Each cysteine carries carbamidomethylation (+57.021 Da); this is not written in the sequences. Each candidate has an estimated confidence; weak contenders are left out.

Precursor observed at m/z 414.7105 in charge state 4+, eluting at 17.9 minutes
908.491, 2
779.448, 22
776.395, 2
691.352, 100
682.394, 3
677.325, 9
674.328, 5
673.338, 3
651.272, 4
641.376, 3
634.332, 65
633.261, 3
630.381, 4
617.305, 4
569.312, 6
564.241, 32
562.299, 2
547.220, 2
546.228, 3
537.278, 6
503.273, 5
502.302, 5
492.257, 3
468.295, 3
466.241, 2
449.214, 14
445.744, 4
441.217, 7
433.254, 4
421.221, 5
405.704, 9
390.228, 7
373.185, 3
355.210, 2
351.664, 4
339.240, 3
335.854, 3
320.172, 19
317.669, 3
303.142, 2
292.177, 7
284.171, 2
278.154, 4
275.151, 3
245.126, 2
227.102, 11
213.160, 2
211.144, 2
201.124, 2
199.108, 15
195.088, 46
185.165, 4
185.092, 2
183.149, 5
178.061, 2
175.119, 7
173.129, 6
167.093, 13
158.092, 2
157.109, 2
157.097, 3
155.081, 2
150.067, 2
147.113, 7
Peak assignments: 147.113 = y1, 278.154 = y2, 441.217 = y3, 569.312 = y4, 682.394 = y5, 779.448 = y6, 390.228 = y6^2+, 908.491 = y7, 503.273 = y8^2+, 335.854 = y8^3+, 320.172 = b2, 449.214 = b3, 564.241 = b4, 651.272 = b5, 445.744 = y7-18^2+, 303.142 = b2-17, 546.228 = b4-18, 547.220 = b4-17, 633.261 = b5-18, 292.177 = a2, 421.221 = a3, 339.240 = internal-PIK, 502.302 = internal-PIKY
Proposed peptides:
1. RYEDSPEPIKYMK (0.99)
Modified residues: none | Elemental formula: C74H114N18O23S | Precursor error: +6.3 ppm

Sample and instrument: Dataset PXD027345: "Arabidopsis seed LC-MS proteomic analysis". The material is from Arabidopsis thaliana. Recorded for this sample: strain: Columbia-0; material: germinating seeds; genotype: wild type; extract: total protein, chloroform/methanol precipitation, tryptic digest. Digestion enzyme: trypsin. The peptide ions were fragmented by HCD; the mass spectrometer was Q Exactive HF.